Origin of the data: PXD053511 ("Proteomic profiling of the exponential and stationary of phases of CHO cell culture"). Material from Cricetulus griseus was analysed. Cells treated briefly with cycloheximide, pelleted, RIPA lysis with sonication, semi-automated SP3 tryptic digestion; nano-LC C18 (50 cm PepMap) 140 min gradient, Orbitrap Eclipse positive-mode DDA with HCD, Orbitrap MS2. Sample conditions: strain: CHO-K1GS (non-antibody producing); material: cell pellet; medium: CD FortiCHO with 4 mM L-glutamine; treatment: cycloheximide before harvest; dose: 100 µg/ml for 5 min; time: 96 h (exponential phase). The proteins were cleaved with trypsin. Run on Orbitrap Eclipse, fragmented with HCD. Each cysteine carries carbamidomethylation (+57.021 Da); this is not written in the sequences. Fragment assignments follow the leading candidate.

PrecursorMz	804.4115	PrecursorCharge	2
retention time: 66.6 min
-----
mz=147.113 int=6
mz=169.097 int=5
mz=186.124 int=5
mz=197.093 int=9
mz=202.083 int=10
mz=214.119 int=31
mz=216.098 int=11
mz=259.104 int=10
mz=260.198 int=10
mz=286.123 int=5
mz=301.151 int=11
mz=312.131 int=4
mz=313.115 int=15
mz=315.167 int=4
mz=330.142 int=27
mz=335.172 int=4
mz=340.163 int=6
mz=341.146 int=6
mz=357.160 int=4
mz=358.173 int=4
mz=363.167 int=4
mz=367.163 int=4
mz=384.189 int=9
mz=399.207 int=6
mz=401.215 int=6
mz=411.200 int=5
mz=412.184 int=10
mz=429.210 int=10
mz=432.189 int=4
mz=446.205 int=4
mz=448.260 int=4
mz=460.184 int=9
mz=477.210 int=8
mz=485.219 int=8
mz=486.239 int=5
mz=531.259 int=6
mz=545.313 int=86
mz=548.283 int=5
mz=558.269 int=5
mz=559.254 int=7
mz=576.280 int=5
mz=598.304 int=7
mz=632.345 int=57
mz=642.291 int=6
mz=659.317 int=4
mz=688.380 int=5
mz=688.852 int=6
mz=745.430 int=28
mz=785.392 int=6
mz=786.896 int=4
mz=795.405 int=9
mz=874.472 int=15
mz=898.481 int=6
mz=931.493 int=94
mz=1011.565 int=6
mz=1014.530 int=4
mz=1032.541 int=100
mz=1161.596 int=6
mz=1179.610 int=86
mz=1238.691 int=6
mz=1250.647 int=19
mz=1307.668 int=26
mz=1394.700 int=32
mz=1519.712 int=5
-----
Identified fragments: y1 +K 147.113; y2 +I 260.198; y4 +GM 448.260; y5 +P 545.313; y6 +S 632.345; y7 +I 745.430; y8 +E 874.472; y9 +G 931.493; y10 +T 1032.541; y11 +F 1179.610; y12 +A 1250.647; y13 +G 1307.668; y14 +S 1394.700; b2 +VN 214.119; b3 +S 301.151; b4 +G 358.173; b5 +A 429.210; b6 +F 576.280; y10-H2O 1014.530; y11-H2O 1161.596; y14-H2O++ 688.852; b2-NH3 197.093; b4-H2O 340.163; b4-NH3 341.146; b5-H2O 411.200; b5-NH3 412.184; b6-H2O 558.269; b6-NH3 559.254; b7-H2O 659.317; a2 186.124; a5 401.215; a6 548.283; prec-H2O++ 795.405; internal-NS 202.083; internal-SGA 216.098; internal-NSG 259.104; internal-PGM 286.123; internal-NSGA 330.142; internal-SGAF 363.167; internal-PGMI 399.207
Peptide call: VNSGAFTGEISPGMIK
Estimated probability: 98%
Also possible: none in contention
Chemical formula: C70H114N18O23S | Error: +3.7 ppm | Explained intensity: 85% | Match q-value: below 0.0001 | Measured neutral mass: 1606.808 Da | Order taken from the database: V1-N2, G13-M14